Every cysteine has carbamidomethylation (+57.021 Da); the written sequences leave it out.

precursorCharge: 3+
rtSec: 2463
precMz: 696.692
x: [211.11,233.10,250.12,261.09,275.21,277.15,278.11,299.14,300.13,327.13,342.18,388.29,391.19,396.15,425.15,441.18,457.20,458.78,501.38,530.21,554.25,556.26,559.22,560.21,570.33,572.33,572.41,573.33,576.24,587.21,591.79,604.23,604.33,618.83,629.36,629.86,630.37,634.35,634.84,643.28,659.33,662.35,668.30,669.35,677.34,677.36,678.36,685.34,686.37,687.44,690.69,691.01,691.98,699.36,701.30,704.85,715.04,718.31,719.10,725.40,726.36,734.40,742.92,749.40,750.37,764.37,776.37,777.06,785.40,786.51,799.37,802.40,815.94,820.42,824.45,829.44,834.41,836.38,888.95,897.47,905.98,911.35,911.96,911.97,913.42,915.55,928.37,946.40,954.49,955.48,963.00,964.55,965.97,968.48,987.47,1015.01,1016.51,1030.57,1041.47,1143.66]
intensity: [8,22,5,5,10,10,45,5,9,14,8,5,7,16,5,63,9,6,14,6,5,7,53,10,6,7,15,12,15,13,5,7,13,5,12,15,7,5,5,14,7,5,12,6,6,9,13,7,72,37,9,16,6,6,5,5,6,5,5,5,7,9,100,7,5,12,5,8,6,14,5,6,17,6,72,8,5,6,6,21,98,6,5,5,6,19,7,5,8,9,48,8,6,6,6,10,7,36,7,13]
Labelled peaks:
275.21  y2 +KK
388.29  y3 +L
501.38  y4 +L
572.41  y5 +A
687.44  y6 +D
786.51  y7 +V
915.55  y8 +E
1030.57  y9 +D
1143.66  y10 +L
572.33  y10^2
629.36  y11^2 +N
686.37  y12^2 +N
742.92  y13^2 +I
824.45  y14^2 +Y
905.98  y15^2 +Y
604.33  y15^3
963.00  y16^2 +N
278.11  b2 +YN
441.18  b3 +Y
604.23  b4 +Y
734.40  y13-NH3^2
815.94  y14-NH3^2
897.47  y15-NH3^2
954.49  y16-NH3^2
261.09  b2-NH3
587.21  b4-NH3
928.37  b7-NH3
1041.47  b8-NH3
250.12  a2
576.24  a4
690.69  parent-H2O^3
691.01  parent-NH3^3
277.15  int YI
299.14  int YY-CO
327.13  int YY
342.18  int INN
391.19  int YIN
629.86  y11^2 13C
Likeliest peptide: YNYYINNLDEVDALLKK
Chance of being right: 0.99
Modifications: none; Molecular formula: C96H146N22O30; Bond coverage: 15 of 16; Measured neutral mass: 2087.054 Da; Residues the ladder does not order: none

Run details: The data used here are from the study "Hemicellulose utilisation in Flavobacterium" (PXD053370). The sample under study is from Flavobacterium sp. F52. Experimental condition: strain: DSM2064 (UW101); material: whole cells; medium: minimal A medium with glucose. Proteolysis: trypsin. The mass spectrometer used for acquisition was Orbitrap Fusion.